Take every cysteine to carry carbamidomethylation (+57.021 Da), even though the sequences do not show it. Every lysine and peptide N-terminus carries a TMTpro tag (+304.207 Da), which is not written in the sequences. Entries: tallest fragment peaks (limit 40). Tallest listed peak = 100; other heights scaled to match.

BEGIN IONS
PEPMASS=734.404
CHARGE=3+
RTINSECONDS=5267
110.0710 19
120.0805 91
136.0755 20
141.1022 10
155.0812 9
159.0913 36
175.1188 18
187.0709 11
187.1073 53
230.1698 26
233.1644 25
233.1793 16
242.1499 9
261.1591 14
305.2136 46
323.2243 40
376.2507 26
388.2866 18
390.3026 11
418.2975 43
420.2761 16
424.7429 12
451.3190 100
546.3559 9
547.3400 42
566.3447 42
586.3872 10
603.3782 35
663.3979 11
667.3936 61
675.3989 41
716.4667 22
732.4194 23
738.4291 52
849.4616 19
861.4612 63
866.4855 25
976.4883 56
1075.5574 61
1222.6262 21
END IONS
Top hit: LEQGEN[Deamidated]VFLQATDK
Assignment confidence: 0.99
Runners-up: none
Calculated mass: 2200.1873 Da | Bond coverage: 13 of 13 | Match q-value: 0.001 | Protein's organism: Homo sapiens | Precursor neutral mass: 2200.190 Da | Order taken from the database: none
Fragment assignments: y1+ (451.32), y2+ (566.34), y3+ (667.39), y4+ (738.43), y5+ (866.49), b1+ (418.30), b2+ (547.34), b3+ (675.40), b4+ (732.42), b5+ (861.46), b6+ (976.49), b7+ (1075.56), b8+ (1222.63), y5-NH3+ (849.46), y5-H2O++ (424.74), a1+ (390.30), internal GE (187.07), internal FL-CO (233.16), internal LQ (242.15), internal FL (261.16), immonium F (120.08), cleaved tag (305.21)

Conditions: Taxon: Homo sapiens. Digestion was done with trypsin. Spectra from Orbitrap Exploris 480, fragmentation method HCD.